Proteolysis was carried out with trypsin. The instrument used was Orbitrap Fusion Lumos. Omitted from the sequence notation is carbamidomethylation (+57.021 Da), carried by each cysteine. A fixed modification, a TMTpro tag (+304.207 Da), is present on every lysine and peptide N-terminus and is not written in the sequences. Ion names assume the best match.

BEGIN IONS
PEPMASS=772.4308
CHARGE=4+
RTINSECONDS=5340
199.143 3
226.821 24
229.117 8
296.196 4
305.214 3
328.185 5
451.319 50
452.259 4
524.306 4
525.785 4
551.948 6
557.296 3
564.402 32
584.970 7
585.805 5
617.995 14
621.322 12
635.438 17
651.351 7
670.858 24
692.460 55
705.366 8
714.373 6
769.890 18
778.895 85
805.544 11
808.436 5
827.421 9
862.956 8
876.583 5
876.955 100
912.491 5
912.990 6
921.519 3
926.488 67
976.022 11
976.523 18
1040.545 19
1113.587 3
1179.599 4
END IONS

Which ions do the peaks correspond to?
y1 +K	451.319
y2 +L	564.402
y3 +A	635.438
y4 +G	692.460
y5 +I	805.544
y6 +A	876.583
b6	976.523
b7 +H	1113.587
b7^2	557.296
b8^2 +G	585.805
b9^2 +A	621.322
b10^2 +V	670.858
b11^2 +S	714.373
b12^2 +E	778.895
b13^2 +P	827.421
b14^2 +V	876.955
b15^2 +V	926.488
b16^2 +V	976.022
b17^2 +E	1040.545
b11-H2O^2	705.366
b12-H2O^2	769.890
int. VV	199.143
int. VE	229.117
int. PVV	296.196
int. VVE	328.185
int. PVVVE	524.306
whole tag	305.214

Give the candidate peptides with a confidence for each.
EETLAQHGAVSEPVVVEMAIGALK
Posterior probability: 0.99

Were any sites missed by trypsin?
Missed sites: 0.

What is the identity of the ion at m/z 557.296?
m/z 557.296 is identified as b7^2, representing the first 7 residues (EETLAQH), charge 2+.

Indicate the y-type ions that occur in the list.
y1, y2, y3, y4, y5 and y6.

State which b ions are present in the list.
b6, b7, b8, b9, b10, b11, b12, b13, b14, b15, b16 and b17.